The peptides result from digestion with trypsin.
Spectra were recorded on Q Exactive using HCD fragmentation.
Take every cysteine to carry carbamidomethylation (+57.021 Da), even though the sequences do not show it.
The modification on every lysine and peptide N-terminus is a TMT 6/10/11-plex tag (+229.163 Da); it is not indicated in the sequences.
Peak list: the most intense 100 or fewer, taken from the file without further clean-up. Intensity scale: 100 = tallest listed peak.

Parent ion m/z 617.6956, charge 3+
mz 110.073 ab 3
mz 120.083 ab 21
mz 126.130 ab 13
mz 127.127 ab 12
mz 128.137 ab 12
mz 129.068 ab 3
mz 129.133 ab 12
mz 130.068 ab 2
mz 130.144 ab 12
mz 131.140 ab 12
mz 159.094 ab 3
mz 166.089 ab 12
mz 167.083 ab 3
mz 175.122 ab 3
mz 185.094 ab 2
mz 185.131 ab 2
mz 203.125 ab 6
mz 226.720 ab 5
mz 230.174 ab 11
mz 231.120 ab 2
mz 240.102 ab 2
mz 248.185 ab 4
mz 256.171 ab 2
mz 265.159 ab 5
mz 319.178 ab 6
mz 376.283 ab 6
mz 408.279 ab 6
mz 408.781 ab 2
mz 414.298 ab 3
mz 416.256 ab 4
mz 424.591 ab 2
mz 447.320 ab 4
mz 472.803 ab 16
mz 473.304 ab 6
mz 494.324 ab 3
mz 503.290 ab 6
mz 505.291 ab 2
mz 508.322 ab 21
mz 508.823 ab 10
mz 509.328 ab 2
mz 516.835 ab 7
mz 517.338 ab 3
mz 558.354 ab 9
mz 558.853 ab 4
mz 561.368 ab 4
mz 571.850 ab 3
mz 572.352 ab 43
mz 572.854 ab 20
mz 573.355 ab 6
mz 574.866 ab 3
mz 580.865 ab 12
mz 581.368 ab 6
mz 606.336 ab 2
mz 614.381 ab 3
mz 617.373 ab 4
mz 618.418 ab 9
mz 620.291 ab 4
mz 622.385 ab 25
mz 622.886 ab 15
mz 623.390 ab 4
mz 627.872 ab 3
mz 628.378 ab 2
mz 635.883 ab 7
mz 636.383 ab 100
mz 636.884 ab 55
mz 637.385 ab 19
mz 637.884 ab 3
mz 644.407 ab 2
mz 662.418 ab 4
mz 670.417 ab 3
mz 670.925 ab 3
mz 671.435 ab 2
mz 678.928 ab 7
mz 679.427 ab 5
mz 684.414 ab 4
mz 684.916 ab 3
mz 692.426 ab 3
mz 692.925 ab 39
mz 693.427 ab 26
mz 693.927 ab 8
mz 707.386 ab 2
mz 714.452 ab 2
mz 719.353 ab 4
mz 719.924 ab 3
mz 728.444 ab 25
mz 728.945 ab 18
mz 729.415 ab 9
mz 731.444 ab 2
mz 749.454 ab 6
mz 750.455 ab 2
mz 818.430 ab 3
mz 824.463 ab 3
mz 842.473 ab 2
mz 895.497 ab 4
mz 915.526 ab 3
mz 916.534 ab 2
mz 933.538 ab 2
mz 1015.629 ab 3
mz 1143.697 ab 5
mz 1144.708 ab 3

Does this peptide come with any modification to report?
Modifications to report: none.

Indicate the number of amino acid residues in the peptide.
Residues: 12.

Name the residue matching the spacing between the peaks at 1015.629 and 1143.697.
Taking the difference yields 128.068, in agreement with glutamine (Q), residue mass 128.059.

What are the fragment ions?
166.089 y1, 265.159 y2, 408.279 b3++, 472.803 b4++, 1015.629 b5, 508.322 b5++, 1143.697 b6, 572.352 b6++, 636.383 b7++, 692.925 b8++, 728.444 b9++, 627.872 b7-NH3++, 684.414 b8-NH3++, 719.924 b9-NH3++, 185.131 internal LA, 203.125 internal MV-CO, 231.120 internal MV, 120.083 F immonium, 230.174 tag ion, 126.130 reporter ion, 127.127 reporter ion, 128.137 reporter ion, 129.133 reporter ion, 130.144 reporter ion, 131.140 reporter ion, 408.781 b3++ M+1, 473.304 b4++ M+1, 508.823 b5++ M+1, 509.328 b5++ M+2, 572.854 b6++ M+1, 573.355 b6++ M+2, 628.378 b7-NH3++ M+1, 636.884 b7++ M+1, 637.385 b7++ M+2, 637.884 b7++ M+3, 684.916 b8-NH3++ M+1, 693.427 b8++ M+1, 693.927 b8++ M+2, 728.945 b9++ M+1, 1144.708 b6 M+1

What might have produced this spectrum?
1. VKEEAQQLAMVF | very high, 99%

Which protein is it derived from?
Large ribosomal subunit protein bL9c (RPL9, P25864), residues 110 to 121 (other genes whose proteins hold it: 2).